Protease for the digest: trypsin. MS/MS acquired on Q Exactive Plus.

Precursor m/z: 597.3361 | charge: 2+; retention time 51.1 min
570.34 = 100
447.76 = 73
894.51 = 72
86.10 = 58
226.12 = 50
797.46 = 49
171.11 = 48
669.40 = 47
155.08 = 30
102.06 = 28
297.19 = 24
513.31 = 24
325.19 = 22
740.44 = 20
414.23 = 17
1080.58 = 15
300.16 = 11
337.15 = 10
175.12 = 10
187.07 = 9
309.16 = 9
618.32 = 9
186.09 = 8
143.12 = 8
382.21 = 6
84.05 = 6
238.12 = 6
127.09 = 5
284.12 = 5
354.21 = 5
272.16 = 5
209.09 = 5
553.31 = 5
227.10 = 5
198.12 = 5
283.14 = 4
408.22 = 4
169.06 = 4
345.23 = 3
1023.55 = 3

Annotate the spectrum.
imm. L/I = 86.10 | int(PG-CO) = 127.09 | a2 = 143.12 | int(PG) = 155.08 | b2 = 171.11 | y1 = 175.12 | int(GQ[Deamidated]) = 187.07 | int(PGA) = 226.12 | int(Q[Deamidated]P) = 227.10 | a3 = 272.16 | int(GPAG) = 283.14 | int(GQ[Deamidated]P) = 284.12 | b3 = 300.16 | int(PGAV) = 325.19 | y3 = 345.23 | int(PGAVG) = 382.21 | y10++ = 447.76 | y5 = 513.31 | y6-NH3 = 553.31 | y6 = 570.34 | y7 = 669.40 | y8 = 740.44 | y9 = 797.46 | y10 = 894.51 | y12 = 1080.58

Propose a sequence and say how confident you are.
- IGQ[Deamidated]PGAVGPAGIR	99%

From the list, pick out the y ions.
y1, y3, y5, y6, y7, y8, y9, y10 and y12.